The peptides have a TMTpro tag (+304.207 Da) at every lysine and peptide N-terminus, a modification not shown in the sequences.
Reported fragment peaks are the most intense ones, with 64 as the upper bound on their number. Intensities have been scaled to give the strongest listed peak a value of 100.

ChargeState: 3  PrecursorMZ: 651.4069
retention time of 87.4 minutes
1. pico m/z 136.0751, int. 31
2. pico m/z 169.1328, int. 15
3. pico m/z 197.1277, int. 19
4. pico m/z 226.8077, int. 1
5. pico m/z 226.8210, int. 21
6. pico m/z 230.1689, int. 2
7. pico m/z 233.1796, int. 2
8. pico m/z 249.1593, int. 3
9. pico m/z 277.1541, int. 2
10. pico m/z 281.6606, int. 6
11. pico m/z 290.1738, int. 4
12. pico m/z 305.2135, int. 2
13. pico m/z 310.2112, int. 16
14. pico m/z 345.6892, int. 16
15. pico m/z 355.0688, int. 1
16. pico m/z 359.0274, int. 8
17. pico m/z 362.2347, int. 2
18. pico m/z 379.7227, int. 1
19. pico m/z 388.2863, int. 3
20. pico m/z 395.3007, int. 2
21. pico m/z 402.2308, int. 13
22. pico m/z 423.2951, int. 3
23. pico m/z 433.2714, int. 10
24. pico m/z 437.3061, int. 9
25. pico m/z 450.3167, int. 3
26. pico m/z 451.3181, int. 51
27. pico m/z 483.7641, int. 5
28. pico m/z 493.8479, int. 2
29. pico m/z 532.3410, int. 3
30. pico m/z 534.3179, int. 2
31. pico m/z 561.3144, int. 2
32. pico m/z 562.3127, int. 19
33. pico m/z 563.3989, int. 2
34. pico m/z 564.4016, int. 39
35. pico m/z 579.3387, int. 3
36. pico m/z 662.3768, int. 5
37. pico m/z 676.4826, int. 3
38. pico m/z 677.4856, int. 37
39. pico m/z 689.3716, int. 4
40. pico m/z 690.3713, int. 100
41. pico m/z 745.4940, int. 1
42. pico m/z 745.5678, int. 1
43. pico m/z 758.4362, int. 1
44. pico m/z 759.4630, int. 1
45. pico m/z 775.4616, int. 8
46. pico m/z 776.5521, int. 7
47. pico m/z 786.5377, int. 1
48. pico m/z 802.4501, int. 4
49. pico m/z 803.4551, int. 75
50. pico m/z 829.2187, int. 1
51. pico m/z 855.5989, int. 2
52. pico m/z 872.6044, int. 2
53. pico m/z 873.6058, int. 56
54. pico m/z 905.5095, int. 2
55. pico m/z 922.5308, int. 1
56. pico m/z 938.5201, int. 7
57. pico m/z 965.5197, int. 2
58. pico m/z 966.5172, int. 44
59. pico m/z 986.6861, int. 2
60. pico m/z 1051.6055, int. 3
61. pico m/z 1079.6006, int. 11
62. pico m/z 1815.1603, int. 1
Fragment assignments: 451.3181 [y1], 564.4016 [y2], 677.4856 [y3], 776.5521 [y4], 873.6058 [y5], 437.3061 [y5++], 986.6861 [y6], 493.8479 [y6++], 362.2347 [b1], 433.2714 [b2], 562.3127 [b3], 690.3713 [b4], 803.4551 [b5], 966.5172 [b6], 1079.6006 [b7], 534.3179 [a3], 662.3768 [a4], 775.4616 [a5], 938.5201 [a6], 1051.6055 [a7], 169.1328 [int PV-CO], 197.1277 [int PV], 249.1593 [int IY-CO], 277.1541 [int IY], 310.2112 [int IPV], 423.2951 [int IPVL], 136.0751 [Y immonium], 305.2135 [cleaved tag]
Putative peptide: GAEQIYIPVLIK (99%)
Modified residues: only the fixed ones
Precursor mass error: -0.7 ppm
Matched intensity: 82%
Bonds covered: 11 of 11
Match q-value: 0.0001
Order not fixed by the main ion series: none

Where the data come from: Protease for the digest: trypsin. Instrument: Orbitrap Fusion Lumos.